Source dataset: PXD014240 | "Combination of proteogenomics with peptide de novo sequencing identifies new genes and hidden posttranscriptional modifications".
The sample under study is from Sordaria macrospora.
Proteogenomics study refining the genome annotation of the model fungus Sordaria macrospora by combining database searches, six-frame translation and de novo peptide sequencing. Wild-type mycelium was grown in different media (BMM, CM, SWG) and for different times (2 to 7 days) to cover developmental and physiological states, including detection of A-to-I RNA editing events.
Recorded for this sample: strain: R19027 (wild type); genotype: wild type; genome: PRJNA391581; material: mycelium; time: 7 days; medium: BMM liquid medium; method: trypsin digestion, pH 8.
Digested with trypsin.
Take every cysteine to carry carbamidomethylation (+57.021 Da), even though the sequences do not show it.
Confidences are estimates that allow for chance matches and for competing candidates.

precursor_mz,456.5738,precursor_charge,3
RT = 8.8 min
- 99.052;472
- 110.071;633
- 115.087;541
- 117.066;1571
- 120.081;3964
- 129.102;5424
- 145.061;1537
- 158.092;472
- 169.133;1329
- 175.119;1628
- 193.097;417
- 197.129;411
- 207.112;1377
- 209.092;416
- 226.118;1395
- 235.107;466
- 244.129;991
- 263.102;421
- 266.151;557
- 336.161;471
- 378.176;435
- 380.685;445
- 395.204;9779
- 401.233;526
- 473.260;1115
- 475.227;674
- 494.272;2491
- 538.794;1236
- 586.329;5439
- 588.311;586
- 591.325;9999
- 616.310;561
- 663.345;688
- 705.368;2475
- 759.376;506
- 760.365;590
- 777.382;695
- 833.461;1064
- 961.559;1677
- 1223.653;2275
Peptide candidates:
1. GSFDKKNPVGYR	99%
PTMs: none; Formula: C61H94N18O18; Error: +0.2 ppm; Intensity explained: 72%; Bond coverage: 9 of 11; Protein match: Pyrroloquinoline quinone-dependent pyranose dehydrogenase beta-propeller domain-containing protein (SMACR_09305, A0A8S8ZWW0); Location: 356-367; Protein's organism: Sordaria macrospora; Residues whose order the peaks leave open: G1-S2, G10-Y11
Marked peaks:
  117.07 a2
  120.08 imm(F)
  145.06 b2
  158.09 y1-NH3
  169.13 internal-PV-CO
  175.12 y1
  197.13 internal-PV
  207.11 internal-SF-CO
  235.11 internal-SF
  244.13 internal-DK
  263.10 internal-FD
  378.18 y3-NH3
  380.69 b7-NH3++
  395.20 y3
  494.27 y4
  538.79 y9++
  591.33 y5
  663.35 b6
  705.37 y6
  759.38 b7-H2O
  760.37 b7-NH3
  777.38 b7
  833.46 y7
  961.56 y8
  1223.65 y10